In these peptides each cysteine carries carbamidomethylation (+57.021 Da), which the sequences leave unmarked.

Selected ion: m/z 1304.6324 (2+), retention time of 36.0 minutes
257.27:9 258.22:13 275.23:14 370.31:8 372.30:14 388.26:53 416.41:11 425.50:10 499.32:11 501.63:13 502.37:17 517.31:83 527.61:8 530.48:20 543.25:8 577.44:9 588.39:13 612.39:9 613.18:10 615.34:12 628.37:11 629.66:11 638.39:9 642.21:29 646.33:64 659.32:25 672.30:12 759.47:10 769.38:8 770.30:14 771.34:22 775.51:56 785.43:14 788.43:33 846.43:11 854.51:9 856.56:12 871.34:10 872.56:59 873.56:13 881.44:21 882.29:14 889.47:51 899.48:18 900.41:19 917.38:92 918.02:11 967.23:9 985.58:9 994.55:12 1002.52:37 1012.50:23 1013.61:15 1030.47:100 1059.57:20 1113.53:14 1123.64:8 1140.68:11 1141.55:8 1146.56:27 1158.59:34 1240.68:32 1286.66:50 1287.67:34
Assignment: QQNQLSSSEREQEM(ox)SAEITRLK (very strong)
Modifications: oxidation on M14
Chemical formula: C104H178N34O42S
Precursor error: -2.2 ppm
Explained intensity: 23%
Order taken from the database: N3-Q4, S6-E9, E11-M14, S15-A16, E17-I18, R20-K22
Annotation:
b2: 257.27
y3: 416.41
b4: 499.32
y4: 517.31
b5: 612.39
y6: 759.47
b7-NH3: 769.38
y8: 917.38
b9: 1002.52
b10: 1158.59
y21++: 1240.68

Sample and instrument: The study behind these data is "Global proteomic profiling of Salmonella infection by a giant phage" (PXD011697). The sample originates from Salmonella phage SPN3US. Sample details: material: cells; medium: M9CA medium with glucose. The protease here was trypsin. Acquired on Orbitrap Fusion Lumos. Fragment m/z values are accurate only to about 0.5.